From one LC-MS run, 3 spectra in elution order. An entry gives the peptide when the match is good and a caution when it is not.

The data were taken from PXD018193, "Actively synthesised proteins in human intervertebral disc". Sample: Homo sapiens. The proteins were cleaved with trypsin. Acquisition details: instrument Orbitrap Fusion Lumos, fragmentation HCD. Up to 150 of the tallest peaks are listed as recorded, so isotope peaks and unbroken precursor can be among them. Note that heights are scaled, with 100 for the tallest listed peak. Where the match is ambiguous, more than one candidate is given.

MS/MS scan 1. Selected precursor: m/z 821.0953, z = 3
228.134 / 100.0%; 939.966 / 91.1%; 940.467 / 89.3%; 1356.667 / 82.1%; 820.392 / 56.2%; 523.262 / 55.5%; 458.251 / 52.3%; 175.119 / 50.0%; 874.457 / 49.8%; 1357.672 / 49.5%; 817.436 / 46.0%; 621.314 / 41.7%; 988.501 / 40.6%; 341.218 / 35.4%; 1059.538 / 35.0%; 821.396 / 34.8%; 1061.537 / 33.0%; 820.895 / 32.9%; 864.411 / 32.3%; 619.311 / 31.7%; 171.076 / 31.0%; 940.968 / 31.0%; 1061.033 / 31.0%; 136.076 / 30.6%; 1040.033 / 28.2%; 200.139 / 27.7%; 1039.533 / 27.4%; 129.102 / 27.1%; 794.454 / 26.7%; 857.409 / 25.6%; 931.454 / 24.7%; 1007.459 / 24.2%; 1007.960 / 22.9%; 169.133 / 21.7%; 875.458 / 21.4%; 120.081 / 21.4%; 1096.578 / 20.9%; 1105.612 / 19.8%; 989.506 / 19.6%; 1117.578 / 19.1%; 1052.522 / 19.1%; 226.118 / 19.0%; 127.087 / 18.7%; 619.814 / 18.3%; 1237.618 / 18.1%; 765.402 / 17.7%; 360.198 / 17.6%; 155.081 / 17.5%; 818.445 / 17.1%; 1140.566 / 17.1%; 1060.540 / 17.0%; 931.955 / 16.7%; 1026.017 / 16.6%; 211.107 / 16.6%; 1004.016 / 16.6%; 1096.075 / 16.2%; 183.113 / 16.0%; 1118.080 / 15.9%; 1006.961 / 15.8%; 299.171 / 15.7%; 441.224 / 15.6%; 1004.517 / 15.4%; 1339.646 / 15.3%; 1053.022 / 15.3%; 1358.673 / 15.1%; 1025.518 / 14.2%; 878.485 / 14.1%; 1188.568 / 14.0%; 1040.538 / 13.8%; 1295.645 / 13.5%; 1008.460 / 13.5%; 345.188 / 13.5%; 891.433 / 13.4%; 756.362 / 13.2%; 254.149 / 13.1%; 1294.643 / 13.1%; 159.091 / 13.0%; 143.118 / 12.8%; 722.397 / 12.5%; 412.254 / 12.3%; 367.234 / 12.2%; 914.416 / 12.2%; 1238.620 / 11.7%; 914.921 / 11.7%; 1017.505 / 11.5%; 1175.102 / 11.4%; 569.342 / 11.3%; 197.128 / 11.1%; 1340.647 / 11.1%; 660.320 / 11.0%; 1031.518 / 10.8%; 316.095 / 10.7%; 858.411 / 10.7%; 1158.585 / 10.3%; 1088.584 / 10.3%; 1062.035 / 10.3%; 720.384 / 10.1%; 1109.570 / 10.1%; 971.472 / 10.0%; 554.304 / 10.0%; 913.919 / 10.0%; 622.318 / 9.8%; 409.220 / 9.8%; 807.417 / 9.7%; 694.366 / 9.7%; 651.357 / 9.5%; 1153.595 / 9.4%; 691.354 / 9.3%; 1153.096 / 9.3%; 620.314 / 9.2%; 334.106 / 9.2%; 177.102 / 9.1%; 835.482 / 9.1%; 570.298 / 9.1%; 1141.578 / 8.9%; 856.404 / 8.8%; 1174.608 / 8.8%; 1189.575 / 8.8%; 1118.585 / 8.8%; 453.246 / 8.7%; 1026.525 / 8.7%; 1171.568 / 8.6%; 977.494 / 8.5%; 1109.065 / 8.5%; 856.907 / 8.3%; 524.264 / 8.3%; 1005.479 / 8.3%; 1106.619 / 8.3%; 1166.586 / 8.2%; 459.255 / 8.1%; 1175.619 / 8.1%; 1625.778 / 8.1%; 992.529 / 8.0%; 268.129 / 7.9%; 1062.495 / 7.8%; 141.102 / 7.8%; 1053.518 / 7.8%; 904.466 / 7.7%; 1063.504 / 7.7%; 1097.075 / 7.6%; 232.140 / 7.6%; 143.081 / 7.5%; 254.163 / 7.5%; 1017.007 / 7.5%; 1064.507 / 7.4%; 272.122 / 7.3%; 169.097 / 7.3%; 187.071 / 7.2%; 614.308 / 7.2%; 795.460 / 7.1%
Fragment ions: no ion series assigned
Proposed sequence: not identified

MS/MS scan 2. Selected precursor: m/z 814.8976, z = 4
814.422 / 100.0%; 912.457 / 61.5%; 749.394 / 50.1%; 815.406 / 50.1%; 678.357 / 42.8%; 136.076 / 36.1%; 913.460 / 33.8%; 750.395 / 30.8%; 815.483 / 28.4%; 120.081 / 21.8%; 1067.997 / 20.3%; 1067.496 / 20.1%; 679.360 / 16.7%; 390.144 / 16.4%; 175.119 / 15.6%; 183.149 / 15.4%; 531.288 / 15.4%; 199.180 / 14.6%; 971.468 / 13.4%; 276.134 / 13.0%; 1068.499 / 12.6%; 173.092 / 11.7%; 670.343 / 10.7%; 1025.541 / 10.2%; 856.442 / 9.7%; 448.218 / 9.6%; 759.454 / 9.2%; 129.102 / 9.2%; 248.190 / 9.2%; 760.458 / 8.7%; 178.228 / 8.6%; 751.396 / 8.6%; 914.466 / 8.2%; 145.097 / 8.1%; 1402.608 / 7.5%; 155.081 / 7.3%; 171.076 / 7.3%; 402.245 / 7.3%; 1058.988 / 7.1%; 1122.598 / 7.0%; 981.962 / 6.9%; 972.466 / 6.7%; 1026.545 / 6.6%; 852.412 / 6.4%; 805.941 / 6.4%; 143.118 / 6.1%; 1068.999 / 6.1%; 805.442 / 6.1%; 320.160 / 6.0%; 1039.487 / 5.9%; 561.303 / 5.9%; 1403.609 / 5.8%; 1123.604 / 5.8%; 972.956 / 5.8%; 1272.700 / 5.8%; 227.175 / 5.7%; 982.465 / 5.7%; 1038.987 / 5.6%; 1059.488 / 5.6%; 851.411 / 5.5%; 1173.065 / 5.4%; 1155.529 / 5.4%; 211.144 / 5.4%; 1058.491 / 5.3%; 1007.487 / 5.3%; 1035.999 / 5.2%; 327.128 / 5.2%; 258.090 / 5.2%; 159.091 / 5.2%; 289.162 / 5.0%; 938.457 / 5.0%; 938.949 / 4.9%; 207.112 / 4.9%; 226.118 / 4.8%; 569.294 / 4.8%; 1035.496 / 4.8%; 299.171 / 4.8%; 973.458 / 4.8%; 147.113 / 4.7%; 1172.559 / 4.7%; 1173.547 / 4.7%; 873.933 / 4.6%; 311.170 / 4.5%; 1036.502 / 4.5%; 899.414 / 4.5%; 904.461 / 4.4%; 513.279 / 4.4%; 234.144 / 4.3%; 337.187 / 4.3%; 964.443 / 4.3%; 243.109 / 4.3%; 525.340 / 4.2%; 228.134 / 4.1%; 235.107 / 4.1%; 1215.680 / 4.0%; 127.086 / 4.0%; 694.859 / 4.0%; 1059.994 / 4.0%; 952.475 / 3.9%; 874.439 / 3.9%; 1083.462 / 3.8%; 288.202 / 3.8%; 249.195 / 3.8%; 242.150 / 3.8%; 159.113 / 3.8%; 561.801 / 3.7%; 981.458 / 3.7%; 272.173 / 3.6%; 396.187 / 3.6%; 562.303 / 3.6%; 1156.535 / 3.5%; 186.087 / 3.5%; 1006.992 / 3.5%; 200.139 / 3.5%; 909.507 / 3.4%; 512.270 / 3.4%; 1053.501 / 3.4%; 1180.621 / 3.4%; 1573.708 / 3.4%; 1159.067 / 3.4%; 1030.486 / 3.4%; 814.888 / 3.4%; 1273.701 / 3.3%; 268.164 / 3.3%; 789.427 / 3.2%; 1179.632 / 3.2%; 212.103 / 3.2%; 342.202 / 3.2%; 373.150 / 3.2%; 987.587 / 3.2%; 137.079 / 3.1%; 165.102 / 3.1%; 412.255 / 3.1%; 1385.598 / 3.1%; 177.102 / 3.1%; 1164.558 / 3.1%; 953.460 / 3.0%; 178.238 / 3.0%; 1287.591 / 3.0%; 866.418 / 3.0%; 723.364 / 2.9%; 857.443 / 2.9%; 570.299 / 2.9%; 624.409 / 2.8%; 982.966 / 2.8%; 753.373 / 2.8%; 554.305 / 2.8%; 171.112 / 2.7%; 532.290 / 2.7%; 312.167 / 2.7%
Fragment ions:
m/z 120.081: Imm-F
m/z 136.076: Imm-Y
m/z 137.079: Imm-Y 13C
m/z 145.097: a(2)
m/z 155.081: b(2)-H2O
m/z 173.092: b(2)
m/z 175.119: y(1)
m/z 183.149: PI-CO internal
m/z 200.139: AK internal
m/z 207.112: YA-CO internal
m/z 211.144: PI internal
m/z 228.134: NL internal
m/z 235.107: YA internal
m/z 242.150: QI internal
m/z 268.164: GPI internal
m/z 276.134: FQ internal
m/z 288.202: y(2)
m/z 320.160: b(3)
m/z 402.245: y(3)
m/z 448.218: b(4)
m/z 513.279: y(8)++
m/z 531.288: y(4)
m/z 532.290: y(4) 13C
m/z 561.303: b(5)
m/z 562.303: b(5) 13C
m/z 678.357: y(5)
m/z 679.360: y(5) 13C
m/z 749.394: y(6)
m/z 750.395: y(6) 13C
m/z 751.396: y(6) 13C2
m/z 873.933: b(16)++
m/z 874.439: b(16)++ 13C
m/z 912.457: y(7)
m/z 913.460: y(7) 13C
m/z 914.466: y(7) 13C2
m/z 938.457: b(17)++
m/z 981.962: b(18)++
m/z 982.465: b(18)++ 13C
m/z 982.966: b(18)++ 13C2
m/z 1025.541: y(8)
m/z 1026.545: y(8) 13C
m/z 1038.987: b(19)++
m/z 1039.487: b(19)++ 13C
m/z 1058.491: b(20)-H2O++
m/z 1058.988: b(20)-H2O++ 13C
m/z 1059.488: b(20)-H2O++ 13C2
m/z 1059.994: b(20)-H2O++ 13C3
m/z 1067.496: b(20)++
m/z 1067.997: b(20)++ 13C
m/z 1068.499: b(20)++ 13C2
m/z 1068.999: b(20)++ 13C3
m/z 1122.598: y(9)
m/z 1123.604: y(9) 13C
m/z 1172.559: b(22)++
m/z 1173.065: b(22)++ 13C
Proposed sequence: TAFQISM(ox)AKPRPN(deam)SAEESNGPIYAFENLR via the M+1 peak (85%) or TAFQISM(ox)AKPRPNSAEESN(deam)GPIYAFENLR via the M+1 peak (5%)
Matched intensity: 50% | Cleavages seen: 17 of 28

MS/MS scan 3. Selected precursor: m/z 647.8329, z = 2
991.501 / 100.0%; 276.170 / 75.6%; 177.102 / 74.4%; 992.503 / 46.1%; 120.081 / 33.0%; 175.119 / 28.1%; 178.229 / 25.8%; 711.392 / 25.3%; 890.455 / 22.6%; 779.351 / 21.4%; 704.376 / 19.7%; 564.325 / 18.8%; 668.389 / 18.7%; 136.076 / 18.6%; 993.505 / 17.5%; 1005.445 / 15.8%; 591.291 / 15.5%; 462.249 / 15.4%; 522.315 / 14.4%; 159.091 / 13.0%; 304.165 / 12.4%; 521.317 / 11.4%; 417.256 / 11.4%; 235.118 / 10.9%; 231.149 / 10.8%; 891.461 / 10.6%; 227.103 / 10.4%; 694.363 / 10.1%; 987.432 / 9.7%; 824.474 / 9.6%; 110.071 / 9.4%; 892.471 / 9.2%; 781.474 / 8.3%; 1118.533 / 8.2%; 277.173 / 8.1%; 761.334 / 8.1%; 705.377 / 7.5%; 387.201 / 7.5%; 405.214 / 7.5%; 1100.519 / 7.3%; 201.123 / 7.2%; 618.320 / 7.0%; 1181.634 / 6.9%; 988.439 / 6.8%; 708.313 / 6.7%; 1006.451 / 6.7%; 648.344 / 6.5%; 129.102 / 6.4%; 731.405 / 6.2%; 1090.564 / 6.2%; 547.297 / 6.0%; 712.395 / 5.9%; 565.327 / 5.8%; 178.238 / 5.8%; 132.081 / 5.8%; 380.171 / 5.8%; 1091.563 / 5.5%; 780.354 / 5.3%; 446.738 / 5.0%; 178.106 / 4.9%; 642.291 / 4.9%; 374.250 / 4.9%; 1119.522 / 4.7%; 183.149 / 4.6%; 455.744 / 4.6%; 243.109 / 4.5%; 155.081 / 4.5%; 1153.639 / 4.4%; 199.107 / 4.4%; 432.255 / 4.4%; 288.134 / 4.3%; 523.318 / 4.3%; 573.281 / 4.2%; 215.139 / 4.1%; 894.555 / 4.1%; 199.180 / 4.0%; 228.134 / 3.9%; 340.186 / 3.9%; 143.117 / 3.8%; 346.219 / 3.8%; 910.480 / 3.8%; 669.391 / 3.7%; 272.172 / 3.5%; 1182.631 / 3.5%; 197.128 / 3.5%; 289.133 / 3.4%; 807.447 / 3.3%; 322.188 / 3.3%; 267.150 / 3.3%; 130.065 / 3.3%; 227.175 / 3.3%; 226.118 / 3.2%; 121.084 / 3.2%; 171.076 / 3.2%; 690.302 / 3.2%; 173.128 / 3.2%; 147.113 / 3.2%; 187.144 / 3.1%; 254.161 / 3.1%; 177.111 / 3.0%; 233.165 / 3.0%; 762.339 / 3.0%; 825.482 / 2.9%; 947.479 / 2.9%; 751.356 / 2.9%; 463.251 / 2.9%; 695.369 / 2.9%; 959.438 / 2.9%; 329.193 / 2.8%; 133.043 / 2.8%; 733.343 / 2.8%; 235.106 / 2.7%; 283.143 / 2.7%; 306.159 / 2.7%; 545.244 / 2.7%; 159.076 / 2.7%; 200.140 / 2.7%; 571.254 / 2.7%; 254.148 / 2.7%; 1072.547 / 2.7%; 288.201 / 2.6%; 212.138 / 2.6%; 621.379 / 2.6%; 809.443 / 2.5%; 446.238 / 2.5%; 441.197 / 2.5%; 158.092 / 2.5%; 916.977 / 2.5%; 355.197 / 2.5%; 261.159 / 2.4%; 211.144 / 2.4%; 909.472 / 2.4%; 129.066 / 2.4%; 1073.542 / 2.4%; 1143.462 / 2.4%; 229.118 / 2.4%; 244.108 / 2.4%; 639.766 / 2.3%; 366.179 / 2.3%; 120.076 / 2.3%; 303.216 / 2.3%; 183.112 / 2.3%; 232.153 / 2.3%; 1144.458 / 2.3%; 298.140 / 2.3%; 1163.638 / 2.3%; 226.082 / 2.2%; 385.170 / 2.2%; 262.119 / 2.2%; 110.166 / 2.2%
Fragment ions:
m/z 120.081: Imm-F
m/z 121.084: Imm-F 13C
m/z 158.092: y(1)-NH3
m/z 159.091: Imm-W
m/z 173.128: VT-CO internal
m/z 175.119: y(1)
m/z 177.102: a(1)
m/z 178.106: a(1) 13C
m/z 183.112: VT-H2O internal
m/z 201.123: VT internal
m/z 276.170: a(2)
m/z 277.173: a(2) 13C
m/z 288.134: TW internal
m/z 289.133: y(2)-NH3
m/z 304.165: b(2)
m/z 306.159: y(2)
m/z 387.201: b(3)-H2O
m/z 405.214: b(3)
m/z 462.249: y(4)
m/z 463.251: y(4) 13C
m/z 573.281: b(4)-H2O
m/z 591.291: b(4)
m/z 704.376: b(5)
m/z 705.377: b(5) 13C
m/z 991.501: y(8)
m/z 992.503: y(8) 13C
m/z 993.505: y(8) 13C2
m/z 1090.564: y(9)
m/z 1091.563: y(9) 13C
Proposed sequence: (cam)-FVTWIEGVMR (85%) or anything else (15%)
Mass error: -2.1 ppm | Matched intensity: 44% | Cleavages seen: 8 of 9